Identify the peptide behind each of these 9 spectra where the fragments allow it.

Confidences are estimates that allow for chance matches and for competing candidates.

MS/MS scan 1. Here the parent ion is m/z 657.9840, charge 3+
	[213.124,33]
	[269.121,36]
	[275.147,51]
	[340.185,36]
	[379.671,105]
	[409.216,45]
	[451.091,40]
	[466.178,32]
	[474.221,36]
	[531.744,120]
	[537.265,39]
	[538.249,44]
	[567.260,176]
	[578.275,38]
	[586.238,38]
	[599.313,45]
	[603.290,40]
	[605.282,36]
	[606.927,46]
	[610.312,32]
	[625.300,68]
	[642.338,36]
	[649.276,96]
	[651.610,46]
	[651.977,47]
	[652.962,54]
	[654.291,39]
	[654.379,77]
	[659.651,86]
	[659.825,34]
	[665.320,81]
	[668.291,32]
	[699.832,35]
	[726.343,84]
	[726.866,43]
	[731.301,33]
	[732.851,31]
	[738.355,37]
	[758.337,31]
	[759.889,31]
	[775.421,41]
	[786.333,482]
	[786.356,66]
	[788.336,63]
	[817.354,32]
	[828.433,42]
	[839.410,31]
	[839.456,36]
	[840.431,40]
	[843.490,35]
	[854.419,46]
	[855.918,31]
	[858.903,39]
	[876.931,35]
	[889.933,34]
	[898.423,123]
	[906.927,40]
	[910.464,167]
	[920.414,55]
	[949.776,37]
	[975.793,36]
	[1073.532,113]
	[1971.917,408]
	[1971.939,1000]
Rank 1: [Carbamidomethyl]-HEMPPHIYAITDTAYR
Chance of being right: 50%
Next best: H[Carbamidomethyl]EMPPHIYAITDTAYR (10%); HEM[Carbamidomethyl]PPHIYAITDTAYR (5%)
Interpreted peaks (best match): 409.216: y3 | 531.744: b8^2 | 537.265: y9^2 | 567.260: b9^2 | 625.300: y5 | 649.276: b5 | 651.977: precursor-H2O^3 | 665.320: b11-H2O^2 | 726.343: y6 | 758.337: a6 | 786.333: b6 | 839.410: y7 | 910.464: y8 | 1073.532: y9 | 1971.939: precursor

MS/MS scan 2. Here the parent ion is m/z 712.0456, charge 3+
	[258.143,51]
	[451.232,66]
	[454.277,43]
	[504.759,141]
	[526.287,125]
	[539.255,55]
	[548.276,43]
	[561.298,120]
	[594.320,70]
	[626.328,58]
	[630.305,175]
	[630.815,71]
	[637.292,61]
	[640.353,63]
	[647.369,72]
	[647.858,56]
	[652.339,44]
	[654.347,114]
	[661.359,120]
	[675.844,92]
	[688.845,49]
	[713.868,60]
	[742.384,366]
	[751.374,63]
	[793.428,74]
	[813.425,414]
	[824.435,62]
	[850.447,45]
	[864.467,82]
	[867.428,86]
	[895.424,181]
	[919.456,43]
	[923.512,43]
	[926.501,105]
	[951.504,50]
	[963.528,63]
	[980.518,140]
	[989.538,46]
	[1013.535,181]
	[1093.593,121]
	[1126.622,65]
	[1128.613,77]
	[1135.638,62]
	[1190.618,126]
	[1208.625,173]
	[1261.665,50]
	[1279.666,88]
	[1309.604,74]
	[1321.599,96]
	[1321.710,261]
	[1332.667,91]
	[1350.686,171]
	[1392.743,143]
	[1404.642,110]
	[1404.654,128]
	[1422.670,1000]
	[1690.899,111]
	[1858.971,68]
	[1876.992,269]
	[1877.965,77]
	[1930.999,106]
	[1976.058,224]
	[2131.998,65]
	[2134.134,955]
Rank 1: SAVADKH[Carbamidomethyl]ELLSLASSNHLGK
Chance of being right: 35%
Next best: SAVADK[Carbamidomethyl]HELLSLASSNHLGK (20%); SAVADKHE[Carbamidomethyl]LLSLASSNHLGK (10%); SAVAD[Carbamidomethyl]KHELLSLASSNHLGK (5%)
Interpreted peaks (best match): 258.143: b3 | 454.277: y4 | 504.759: b9^2 | 561.298: b10^2 | 661.359: b12^2 | 742.384: y7 | 813.425: y8 | 867.428: a8 | 895.424: b8 | 926.501: y9 | 1013.535: y10 | 1126.622: y11 | 1190.618: b11-H2O | 1208.625: b11 | 1321.710: b12 | 1392.743: b13 | 1858.971: y17-H2O | 1876.992: y17 | 1930.999: b18 | 1976.058: y18 | 2134.134: precursor

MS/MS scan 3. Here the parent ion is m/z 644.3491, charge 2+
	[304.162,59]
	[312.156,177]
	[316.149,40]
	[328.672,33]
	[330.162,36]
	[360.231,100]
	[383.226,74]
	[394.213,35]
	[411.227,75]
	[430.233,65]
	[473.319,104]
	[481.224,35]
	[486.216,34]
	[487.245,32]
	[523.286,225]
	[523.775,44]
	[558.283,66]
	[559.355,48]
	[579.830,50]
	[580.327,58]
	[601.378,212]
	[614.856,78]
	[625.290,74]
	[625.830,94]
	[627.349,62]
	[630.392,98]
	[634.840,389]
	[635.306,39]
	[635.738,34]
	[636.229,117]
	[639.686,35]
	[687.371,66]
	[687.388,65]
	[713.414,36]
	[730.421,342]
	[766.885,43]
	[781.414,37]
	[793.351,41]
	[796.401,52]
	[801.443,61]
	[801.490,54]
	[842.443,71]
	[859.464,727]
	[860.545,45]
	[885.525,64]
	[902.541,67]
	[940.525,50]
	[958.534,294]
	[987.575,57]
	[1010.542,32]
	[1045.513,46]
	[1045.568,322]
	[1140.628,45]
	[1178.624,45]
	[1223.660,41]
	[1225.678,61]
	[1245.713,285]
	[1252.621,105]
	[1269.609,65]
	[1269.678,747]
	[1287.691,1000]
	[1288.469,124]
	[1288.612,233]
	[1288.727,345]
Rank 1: ELSVEEQIK[Carbamidomethyl]R
Chance of being right: 75%
Interpreted peaks: 312.156: b3-H2O | 316.149: int SVE | 330.162: b3 | 360.231: y2 | 411.227: b4-H2O | 430.233: y6^2 | 473.319: y3 | 523.286: y8^2 | 558.283: b5 | 579.830: y9^2 | 580.327: y9^2 isotope | 601.378: y4 | 730.421: y5 | 842.443: y6-NH3 | 859.464: y6 | 940.525: y7-H2O | 958.534: y7 | 1045.568: y8 | 1140.628: y9-H2O | 1287.691: precursor

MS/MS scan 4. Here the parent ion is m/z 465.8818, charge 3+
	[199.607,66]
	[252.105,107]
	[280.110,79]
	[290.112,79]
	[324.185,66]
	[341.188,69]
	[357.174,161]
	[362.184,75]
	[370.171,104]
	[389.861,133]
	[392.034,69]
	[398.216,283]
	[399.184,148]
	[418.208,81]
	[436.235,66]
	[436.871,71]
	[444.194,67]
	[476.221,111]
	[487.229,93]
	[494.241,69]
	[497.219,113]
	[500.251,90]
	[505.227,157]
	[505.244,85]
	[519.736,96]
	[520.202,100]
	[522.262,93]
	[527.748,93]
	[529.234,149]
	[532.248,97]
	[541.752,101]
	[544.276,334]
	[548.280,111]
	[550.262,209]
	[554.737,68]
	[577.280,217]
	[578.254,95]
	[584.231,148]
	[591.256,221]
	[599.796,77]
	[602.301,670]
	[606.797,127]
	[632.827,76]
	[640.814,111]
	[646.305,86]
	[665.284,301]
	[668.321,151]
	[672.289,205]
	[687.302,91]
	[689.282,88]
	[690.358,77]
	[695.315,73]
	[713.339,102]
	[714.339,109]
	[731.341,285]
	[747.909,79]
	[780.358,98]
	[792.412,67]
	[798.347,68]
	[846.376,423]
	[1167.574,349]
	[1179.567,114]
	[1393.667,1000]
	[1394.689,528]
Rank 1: SKGNYDEGFGH[Carbamidomethyl]K
Chance of being right: 70%
Interpreted peaks: 199.607: y3^2 | 341.188: y2 | 357.174: y6-H2O^2 | 370.171: b4-NH3 | 398.216: y3 | 436.871: y11^3 | 505.227: y8^2 | 522.262: a5 | 532.248: b5-H2O | 550.262: b5 | 602.301: y5 | 665.284: b6 | 713.339: y6-H2O | 731.341: y6 | 846.376: y7

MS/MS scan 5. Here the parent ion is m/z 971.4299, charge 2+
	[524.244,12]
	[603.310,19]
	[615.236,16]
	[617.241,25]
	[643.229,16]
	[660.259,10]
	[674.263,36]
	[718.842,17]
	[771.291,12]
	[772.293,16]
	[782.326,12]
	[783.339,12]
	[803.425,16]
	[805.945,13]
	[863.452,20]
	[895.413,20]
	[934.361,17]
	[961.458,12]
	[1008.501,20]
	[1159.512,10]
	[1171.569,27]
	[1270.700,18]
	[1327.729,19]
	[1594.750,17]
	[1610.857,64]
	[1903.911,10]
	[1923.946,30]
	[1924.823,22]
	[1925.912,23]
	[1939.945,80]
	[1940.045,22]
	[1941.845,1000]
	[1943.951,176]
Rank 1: C[Pyro-carbamidomethyl]GFTGHQYLLEEGEYR
Chance of being right: 40%
Interpreted peaks: 524.244: y4 | 615.236: a6 | 643.229: b6 | 718.842: y11^2 | 771.291: b7 | 782.326: y6 | 895.413: y7 | 934.361: b8 | 1008.501: y8 | 1171.569: y9 | 1594.750: y13 | 1941.845: precursor

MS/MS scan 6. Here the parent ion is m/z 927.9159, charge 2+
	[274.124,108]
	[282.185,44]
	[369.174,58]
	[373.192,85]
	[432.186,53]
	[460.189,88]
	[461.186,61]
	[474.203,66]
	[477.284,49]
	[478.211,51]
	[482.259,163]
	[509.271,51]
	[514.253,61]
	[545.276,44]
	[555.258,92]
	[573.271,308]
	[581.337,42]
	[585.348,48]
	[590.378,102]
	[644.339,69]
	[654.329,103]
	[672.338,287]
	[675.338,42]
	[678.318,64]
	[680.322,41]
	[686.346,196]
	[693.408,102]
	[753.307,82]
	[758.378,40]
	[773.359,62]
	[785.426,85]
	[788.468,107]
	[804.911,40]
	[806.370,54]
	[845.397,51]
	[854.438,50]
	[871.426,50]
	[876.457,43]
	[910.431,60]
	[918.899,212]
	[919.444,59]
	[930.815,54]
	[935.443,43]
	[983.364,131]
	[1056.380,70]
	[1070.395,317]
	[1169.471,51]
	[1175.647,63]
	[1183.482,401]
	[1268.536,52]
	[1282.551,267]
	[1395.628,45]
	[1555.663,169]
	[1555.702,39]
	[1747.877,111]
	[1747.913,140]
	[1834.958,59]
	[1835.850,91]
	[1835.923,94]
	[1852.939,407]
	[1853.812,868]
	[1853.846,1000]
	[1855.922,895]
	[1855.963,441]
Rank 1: EAVC[Carbamidomethyl]IVLSDDTC[Propionamide]SDEK
Chance of being right: 70%
Interpreted peaks: 373.192: int VC[Carbamidomethyl]I | 460.189: b4 | 461.186: y4-NH3 | 478.211: y4 | 545.276: a5 | 555.258: b5-H2O | 573.271: b5 | 654.329: b6-H2O | 672.338: b6 | 753.307: y6 | 785.426: b7 | 854.438: b8-H2O | 918.899: precursor-H2O^2 | 983.364: y8 | 1070.395: y9 | 1183.482: y10 | 1282.551: y11 | 1395.628: y12 | 1555.663: y13

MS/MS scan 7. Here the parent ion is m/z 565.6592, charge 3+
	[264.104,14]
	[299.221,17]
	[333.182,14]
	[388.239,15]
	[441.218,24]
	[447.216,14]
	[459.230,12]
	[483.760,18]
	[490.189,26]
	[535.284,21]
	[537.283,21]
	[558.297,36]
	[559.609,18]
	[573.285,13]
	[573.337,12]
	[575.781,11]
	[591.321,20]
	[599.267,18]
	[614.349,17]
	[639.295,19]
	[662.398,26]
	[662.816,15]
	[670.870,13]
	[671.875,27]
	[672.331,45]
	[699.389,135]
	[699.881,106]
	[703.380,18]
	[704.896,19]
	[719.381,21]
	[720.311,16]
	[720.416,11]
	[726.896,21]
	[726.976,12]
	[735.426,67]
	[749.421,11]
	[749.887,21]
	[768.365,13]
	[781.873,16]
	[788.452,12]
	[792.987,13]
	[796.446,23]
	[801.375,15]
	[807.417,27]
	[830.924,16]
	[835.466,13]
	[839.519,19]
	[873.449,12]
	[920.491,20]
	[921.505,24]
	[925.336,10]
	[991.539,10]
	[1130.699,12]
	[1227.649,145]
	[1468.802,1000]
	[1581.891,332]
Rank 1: ILAGILH[Carbamidomethyl]LGNVGFASR
Chance of being right: 70%
Interpreted peaks: 333.182: y3 | 388.239: b7^2 | 537.283: y5 | 670.870: y12^2 | 699.389: y13^2 | 807.417: y8 | 920.491: y9 | 1227.649: y11 | 1468.802: y14 | 1581.891: y15

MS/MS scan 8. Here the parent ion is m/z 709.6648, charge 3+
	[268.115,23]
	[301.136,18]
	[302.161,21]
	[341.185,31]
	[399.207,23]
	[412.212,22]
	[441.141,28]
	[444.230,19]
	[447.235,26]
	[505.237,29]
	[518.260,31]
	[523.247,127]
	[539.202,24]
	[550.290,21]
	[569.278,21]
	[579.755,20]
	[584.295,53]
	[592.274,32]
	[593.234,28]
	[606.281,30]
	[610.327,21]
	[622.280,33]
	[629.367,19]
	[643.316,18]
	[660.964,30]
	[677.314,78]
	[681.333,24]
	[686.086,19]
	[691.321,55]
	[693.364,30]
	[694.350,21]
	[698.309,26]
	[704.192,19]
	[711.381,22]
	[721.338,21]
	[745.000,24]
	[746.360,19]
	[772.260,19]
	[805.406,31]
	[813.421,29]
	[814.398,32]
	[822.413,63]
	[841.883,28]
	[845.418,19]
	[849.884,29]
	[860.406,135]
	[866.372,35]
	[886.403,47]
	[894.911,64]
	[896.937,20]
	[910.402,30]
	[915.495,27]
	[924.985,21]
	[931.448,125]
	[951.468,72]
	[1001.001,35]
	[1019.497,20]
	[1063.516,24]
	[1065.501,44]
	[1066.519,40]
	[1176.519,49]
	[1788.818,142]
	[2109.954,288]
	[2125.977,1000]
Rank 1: QE[Dehydrated]VPSWLENMAFEHHYK
Chance of being right: 85%
Interpreted peaks: 447.235: y3 | 505.237: b5-H2O | 523.247: b5 | 579.755: y9-H2O^2 | 584.295: y4 | 691.321: b6-H2O | 822.413: b7 | 860.406: y6 | 886.403: y14-NH3^2 | 894.911: y14^2 | 931.448: y7 | 951.468: b8 | 1065.501: b9 | 1176.519: y9 | 1788.818: y14

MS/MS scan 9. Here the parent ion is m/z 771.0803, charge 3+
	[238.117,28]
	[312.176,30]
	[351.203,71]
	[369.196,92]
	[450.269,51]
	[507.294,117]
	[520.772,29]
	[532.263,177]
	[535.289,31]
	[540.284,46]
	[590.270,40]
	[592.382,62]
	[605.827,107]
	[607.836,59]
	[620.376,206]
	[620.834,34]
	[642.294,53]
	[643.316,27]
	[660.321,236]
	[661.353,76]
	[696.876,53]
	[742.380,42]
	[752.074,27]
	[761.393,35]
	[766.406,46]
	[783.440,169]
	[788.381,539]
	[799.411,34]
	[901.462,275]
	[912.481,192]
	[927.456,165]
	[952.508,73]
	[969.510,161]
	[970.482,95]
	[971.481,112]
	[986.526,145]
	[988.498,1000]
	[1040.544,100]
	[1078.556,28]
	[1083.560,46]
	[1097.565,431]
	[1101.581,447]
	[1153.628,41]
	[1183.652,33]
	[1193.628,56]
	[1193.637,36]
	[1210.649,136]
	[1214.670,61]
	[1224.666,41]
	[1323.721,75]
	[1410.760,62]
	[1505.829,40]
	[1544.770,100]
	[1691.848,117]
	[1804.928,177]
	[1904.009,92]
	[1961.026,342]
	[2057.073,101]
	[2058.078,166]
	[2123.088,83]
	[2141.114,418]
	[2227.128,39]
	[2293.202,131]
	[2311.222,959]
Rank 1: GLT[Dehydrated]PGVIYEGQLISIQQYGHR
Chance of being right: 85%
Interpreted peaks: 238.117: int T[Dehydrated]PG | 312.176: y2 | 351.203: b4 | 369.196: y3 | 507.294: b6 | 532.263: y4 | 592.382: a7 | 607.836: y10^2 | 620.376: b7 | 660.321: y5 | 752.074: y20^3 | 783.440: b8 | 788.381: y6 | 901.462: y7 | 912.481: b9 | 952.508: y16^2 | 969.510: b10 | 970.482: y8-H2O | 971.481: y8-H2O isotope | 988.498: y8 | 1083.560: y9-H2O | 1097.565: b11 | 1101.581: y9 | 1193.628: b12-NH3 | 1210.649: b12 | 1214.670: y10 | 1323.721: b13 | 1410.760: b14 | 1505.829: b15-H2O | 1691.848: y14 | 1804.928: y15 | 1904.009: y16 | 1961.026: y17 | 2058.078: y18 | 2123.088: y19-H2O | 2141.114: y19 | 2311.222: precursor

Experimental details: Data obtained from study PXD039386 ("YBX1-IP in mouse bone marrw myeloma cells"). The sample is from Mus musculus. Cell lysis, YBX1 immunoprecipitation, SDS-PAGE, in-gel reduction (DTT), alkylation (iodoacetamide) and trypsin digestion, peptide extraction with acetonitrile/formic acid; LC-MS/MS on Q Exactive HF. Conditions of this sample: material: bone marrow myeloma cells; treatment: immunoprecipitation with anti-YBX1 antibody; extract: YBX1 immunoprecipitate, in-gel trypsin digest. Digestion was done with trypsin. Recorded with CID fragmentation (instrument: Q Exactive HF).